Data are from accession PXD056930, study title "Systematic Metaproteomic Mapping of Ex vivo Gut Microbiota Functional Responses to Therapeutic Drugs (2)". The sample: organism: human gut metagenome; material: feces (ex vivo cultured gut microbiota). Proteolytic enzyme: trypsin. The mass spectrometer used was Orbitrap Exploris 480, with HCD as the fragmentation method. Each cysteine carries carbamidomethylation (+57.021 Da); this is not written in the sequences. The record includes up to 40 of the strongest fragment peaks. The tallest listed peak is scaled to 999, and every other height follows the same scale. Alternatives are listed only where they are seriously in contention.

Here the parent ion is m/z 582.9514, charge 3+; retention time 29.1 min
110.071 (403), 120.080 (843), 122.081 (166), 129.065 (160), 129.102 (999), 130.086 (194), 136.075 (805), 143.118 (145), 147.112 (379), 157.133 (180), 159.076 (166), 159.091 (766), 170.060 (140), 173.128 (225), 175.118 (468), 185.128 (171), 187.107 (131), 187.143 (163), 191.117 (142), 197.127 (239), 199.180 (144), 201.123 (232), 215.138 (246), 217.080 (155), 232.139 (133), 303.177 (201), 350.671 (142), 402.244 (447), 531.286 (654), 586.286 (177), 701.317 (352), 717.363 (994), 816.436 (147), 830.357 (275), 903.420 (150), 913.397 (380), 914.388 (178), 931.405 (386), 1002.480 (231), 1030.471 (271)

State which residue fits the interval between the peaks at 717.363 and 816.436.
That is a gap of 99.073, so it matches valine (V) (residue mass 99.068).

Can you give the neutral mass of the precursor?
1745.832 Da, which is the difference m/z − 1.00728 multiplied by 3.

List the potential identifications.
{"VRNTDDETVWEVAGR": "near certain"}

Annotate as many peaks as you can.
y1 (175.118) | y2 (232.139) | y3 (303.177) | y4 (402.244) | y5 (531.286) | y6 (717.363) | y7 (816.436) | b5 (586.286) | b6 (701.317) | b7 (830.357) | b8 (931.405) | b9 (1030.471) | y6-NH3²⁺ (350.671) | b2-NH3²⁺ (120.080) | b8-H2O (913.397) | b8-NH3 (914.388) | a9 (1002.480) | internal AG (129.065) | internal TV-CO (173.128) | internal TV (201.123) | internal TD (217.080) | imm. W (159.091)

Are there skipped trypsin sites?
It contains 1, located after R2.

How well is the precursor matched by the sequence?
m/z (calc) = 582.9517; error = -0.5 ppm.